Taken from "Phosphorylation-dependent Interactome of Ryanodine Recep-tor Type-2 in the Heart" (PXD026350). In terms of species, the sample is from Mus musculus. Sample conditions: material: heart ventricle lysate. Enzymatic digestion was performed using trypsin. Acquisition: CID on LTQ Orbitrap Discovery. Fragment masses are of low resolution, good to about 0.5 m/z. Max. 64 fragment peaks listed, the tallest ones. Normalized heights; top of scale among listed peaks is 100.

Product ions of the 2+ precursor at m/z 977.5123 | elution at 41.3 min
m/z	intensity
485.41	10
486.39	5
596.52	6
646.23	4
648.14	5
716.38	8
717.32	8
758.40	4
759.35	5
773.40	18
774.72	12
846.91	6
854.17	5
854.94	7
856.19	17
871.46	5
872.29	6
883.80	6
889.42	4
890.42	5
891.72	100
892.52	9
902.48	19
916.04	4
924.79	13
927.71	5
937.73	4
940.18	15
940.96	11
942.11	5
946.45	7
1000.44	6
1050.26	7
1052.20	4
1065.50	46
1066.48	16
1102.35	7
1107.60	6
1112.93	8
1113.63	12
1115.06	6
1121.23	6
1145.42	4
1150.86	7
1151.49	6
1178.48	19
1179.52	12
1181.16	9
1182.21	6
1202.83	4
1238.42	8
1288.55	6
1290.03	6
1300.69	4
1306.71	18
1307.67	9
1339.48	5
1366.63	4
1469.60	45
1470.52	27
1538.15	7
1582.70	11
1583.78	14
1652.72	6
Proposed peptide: (cam)-DAKIYQIYEGTAQIQR (confidence 85%); or another sequence or form (confidence 15%)
Modifications: carbamidomethylation on the N-terminus; Molecular formula: C86H136N24O28; Share of listed intensity explained: 60%; Backbone bonds with an ion: 11 of 15; Source protein: Medium-chain specific acyl-CoA dehydrogenase, mitochondrial (Acadm, P45952); Species: Mus musculus; Precursor neutral mass: 1953.010 Da
Annotated peaks: b4 at 485.41 | b5 at 648.14 | y6 at 716.38 | b6-H2O at 758.40 | b6-NH3 at 759.35 | y7 at 773.40 | y14++ at 856.19 | b7-H2O at 871.46 | b7-NH3 at 872.29 | b7 at 889.42 | y15++ at 891.72 | y8 at 902.48 | y9 at 1065.50 | y9 isotope at 1066.48 | y10 at 1178.48 | y10 isotope at 1179.52 | b10 at 1238.42 | y11-H2O at 1288.55 | y11 at 1306.71 | y11 isotope at 1307.67 | b11 at 1339.48 | y12 at 1469.60 | y12 isotope at 1470.52 | y13 at 1582.70